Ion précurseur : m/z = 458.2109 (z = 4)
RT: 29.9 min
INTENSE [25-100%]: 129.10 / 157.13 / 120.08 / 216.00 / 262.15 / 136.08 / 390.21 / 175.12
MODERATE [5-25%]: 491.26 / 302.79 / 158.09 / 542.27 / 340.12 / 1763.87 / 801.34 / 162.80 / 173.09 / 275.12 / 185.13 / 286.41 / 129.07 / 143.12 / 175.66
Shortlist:
- ALPHHM[Oxidation]ESFDASTQSR, probable, 85%
PTMs: oxidation on M6; Chemical formula: C76H116N24O27S; Theoretical neutral mass: 1828.8162 Da; Bonds covered: 5 of 15; Termini: one end was not made by the enzyme; Stretches of unproven order: A1-L2, P3-S12
Explained peaks: 120.08 [Imm-F], 157.13 [a2], 158.09 [y1-NH3], 175.12 [y1], 185.13 [b2], 262.15 [y2], 275.12 [HH internal], 390.21 [y3], 491.26 [y4]

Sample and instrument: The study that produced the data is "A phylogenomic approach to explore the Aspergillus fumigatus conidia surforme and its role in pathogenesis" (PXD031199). Sample conditions: material: conidial surface peptides (trypsin shaving); medium: potato dextrose agar. Protease used: trypsin. Acquisition was done on Q Exactive HF.